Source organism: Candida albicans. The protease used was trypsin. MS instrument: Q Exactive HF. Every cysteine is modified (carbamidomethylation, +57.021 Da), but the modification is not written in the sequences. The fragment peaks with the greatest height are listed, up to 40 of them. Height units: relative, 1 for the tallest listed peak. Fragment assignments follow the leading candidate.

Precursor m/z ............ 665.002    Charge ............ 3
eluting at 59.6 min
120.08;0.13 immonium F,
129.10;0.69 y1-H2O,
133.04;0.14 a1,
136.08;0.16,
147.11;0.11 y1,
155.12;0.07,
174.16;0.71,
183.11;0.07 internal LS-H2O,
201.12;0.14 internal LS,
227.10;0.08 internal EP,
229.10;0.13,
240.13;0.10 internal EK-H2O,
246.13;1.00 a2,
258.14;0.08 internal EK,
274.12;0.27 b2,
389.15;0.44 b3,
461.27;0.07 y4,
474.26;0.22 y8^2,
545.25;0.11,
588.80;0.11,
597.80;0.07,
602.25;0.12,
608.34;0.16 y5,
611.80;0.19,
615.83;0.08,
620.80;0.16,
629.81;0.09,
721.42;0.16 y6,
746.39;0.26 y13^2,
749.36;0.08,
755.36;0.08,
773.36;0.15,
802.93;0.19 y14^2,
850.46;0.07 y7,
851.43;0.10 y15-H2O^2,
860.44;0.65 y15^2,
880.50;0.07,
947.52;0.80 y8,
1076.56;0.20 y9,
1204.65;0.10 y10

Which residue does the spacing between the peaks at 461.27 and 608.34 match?
The difference is 147.07, which corresponds to phenylalanine (F), residue mass 147.07.

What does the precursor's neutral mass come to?
Take the m/z, subtract 1.00728, multiply what remains by 3, and you get 1991.984 Da.

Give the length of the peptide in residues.
The peptide has 17 residues.

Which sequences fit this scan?
CLDLSAEKEPEIFNSIK
Conf.: 0.99

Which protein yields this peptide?
Phosphoenolpyruvate carboxykinase (ATP) (PCK1, O13434), residues 296 to 312 (other genes whose proteins hold it: 1).

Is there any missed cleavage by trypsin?
Missed cleavage count: 1; located after K8.

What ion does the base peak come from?
That peak, m/z 246.13, is a2: the first 2 residues (CL), charge 1+, minus CO.